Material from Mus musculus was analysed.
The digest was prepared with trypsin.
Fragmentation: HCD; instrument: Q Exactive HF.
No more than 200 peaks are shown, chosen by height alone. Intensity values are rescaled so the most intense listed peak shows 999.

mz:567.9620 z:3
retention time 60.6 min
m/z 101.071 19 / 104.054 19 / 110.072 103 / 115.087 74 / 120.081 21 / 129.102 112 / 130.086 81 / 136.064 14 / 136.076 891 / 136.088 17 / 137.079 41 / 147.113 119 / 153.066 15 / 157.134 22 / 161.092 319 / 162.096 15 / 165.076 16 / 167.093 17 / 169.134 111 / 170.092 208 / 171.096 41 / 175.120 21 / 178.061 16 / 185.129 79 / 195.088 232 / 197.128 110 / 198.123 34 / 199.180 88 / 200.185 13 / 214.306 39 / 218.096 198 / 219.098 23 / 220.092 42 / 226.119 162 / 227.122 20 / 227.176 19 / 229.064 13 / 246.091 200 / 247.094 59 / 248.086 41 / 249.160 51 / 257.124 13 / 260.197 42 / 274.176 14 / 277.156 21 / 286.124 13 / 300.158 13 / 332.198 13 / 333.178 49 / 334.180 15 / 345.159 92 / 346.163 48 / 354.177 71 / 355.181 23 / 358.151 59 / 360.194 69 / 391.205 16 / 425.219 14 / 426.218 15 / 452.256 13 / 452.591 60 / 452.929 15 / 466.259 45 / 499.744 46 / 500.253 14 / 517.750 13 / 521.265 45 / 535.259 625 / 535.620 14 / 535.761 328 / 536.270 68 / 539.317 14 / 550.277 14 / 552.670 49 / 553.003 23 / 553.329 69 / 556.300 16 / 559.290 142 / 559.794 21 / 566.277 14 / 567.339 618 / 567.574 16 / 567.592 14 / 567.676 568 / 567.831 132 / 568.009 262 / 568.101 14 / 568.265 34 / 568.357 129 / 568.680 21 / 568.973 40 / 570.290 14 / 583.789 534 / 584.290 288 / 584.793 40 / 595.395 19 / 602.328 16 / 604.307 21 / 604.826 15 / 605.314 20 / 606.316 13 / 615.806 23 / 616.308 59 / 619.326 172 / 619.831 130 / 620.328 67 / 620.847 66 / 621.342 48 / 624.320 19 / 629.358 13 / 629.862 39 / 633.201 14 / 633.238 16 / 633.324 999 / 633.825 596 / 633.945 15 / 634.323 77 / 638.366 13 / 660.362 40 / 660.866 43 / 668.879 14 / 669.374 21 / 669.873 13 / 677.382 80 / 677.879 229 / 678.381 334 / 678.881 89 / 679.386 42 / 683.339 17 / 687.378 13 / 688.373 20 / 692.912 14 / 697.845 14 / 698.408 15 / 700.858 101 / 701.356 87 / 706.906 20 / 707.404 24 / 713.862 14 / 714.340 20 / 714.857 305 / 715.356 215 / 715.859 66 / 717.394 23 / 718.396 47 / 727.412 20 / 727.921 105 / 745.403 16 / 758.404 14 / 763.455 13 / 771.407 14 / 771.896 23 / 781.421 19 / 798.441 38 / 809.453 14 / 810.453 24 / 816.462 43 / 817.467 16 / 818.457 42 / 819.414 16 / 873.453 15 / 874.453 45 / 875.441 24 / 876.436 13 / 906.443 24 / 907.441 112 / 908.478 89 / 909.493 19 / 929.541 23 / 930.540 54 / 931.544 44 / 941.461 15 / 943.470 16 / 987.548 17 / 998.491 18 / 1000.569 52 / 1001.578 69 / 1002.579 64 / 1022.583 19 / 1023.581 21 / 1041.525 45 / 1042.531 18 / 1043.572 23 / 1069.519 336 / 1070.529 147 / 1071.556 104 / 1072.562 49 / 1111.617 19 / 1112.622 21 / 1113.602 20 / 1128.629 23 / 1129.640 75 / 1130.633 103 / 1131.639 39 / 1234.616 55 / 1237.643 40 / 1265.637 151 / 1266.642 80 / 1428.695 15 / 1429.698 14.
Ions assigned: 161.092 y2 +AA, 274.176 y3 +L, 195.088 b2 +GH, 358.151 b3 +Y, 941.461 b9, 499.744 b10(2+) +G, 1069.519 b11 +A, 535.259 b11(2+), 583.789 b12(2+) +P, 1265.637 b13 +V, 633.324 b13(2+), 1428.695 b14 +Y, 714.857 b14(2+), 624.320 b13-H2O(2+), 167.093 a2, 1041.525 a11, 1237.643 a13, 157.134 internal LA-CO, 169.134 internal PV-CO, 185.129 internal LA, 197.128 internal PV, 226.119 internal GAP, 249.160 internal YL-CO, 257.124 internal GAGA, 277.156 internal YL, 360.194 internal PVY, 110.072 H immonium, 136.076 Y immonium, 137.079 Y immonium M+1, 162.096 y2 M+1, 227.122 internal GAP M+1, 535.761 b11(2+) M+1, 584.290 b12(2+) M+1, 584.793 b12(2+) M+2, 633.825 b13(2+) M+1, 634.323 b13(2+) M+2, 715.356 b14(2+) M+1, 715.859 b14(2+) M+2, 1042.531 a11 M+1, 1070.529 b11 M+1, 1266.642 b13 M+1, 1429.698 b14 M+1
Putative peptide: GHYAERVGAGAPVYLAA - 99%
Mods: none | Calculated monoisotopic mass: 1700.8635 Da | Mass error: +0.4 ppm | Matched intensity: 47% | Bond coverage: 9 of 16 | From protein: Histone H2AX (H2ax, P27661) | Measured neutral mass: 1700.864 Da | Residues the ladder does not order: G1-H2, A4-A9